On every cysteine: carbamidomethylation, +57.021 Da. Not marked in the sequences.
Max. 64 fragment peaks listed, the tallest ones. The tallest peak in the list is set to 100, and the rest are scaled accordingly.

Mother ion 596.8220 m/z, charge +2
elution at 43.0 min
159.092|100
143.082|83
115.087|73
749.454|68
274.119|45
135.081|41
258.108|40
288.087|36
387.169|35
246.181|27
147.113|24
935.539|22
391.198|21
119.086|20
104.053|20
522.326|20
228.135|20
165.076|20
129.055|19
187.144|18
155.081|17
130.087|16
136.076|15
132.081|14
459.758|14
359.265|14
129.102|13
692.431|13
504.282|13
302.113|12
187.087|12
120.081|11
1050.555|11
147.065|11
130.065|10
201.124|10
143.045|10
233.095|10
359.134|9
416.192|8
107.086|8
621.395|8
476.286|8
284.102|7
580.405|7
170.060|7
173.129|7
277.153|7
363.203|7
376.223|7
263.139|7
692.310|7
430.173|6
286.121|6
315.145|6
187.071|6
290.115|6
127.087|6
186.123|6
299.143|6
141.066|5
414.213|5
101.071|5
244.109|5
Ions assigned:
imm W	159.092
b2	143.082
a2	115.087
y7	749.454
internal DW-CO	274.119
b3	258.108
y2	246.181
y1	147.113
y8	935.539
internal GAVY	391.198
y4	522.326
internal GAV	228.135
y1-NH3	130.087
imm Y	136.076
y8-NH3^2	459.758
y3	359.265
y1-H2O	129.102
y6	692.431
internal DW	302.113
y9	1050.555
internal DWG	359.134
y5	621.395
internal YI	277.153
internal VYI	376.223
internal VY	263.139
internal ADWG	430.173
internal WGA	315.145
internal AD	187.071
internal WGAV	414.213
internal WG	244.109
Likeliest peptide: AADWGAVYIVK 0.99
Mods: none; Molecular formula: C57H85N13O15; Explained intensity: 62%; Backbone bonds with an ion: 9 of 10; Neutral mass: 1191.629 Da; Order not fixed by the main ion series: none

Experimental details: The proteins were cleaved with trypsin. Fragment spectra were generated by HCD and measured on Q Exactive HF.